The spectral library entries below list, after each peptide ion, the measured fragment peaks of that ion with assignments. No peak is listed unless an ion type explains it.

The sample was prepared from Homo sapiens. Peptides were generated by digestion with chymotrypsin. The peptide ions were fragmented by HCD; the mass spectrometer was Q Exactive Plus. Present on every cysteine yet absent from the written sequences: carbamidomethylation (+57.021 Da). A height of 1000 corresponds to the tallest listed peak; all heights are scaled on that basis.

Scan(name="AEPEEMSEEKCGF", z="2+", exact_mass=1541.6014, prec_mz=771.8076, ions=[(102.055,96,"immonium E"),(104.053,61,"immonium M"),(120.081,170,"immonium F"),(133.043,53,"immonium C(cam)"),(166.086,184,"y1"),(173.092,268,"a2"),(201.087,199,"b2"),(223.107,48,"y2"),(338.135,41,"int EPE-H2O"),(356.145,448,"int EPE"),(383.138,144,"y3"),(487.187,182,"int PEEM"),(511.232,170,"y4"),(556.219,50,"b5"),(574.212,56,"int PEEMS"),(640.274,116,"y5"),(662.759,96,"y11-H2O^2+"),(671.766,1000,"y11^2+"),(736.295,46,"y12^2+"),(769.309,64,"y6"),(856.345,289,"y7"),(987.390,145,"y8"),(1116.434,244,"y9"),(1245.473,92,"y10"),(1342.533,116,"y11")])
Confidence: 99%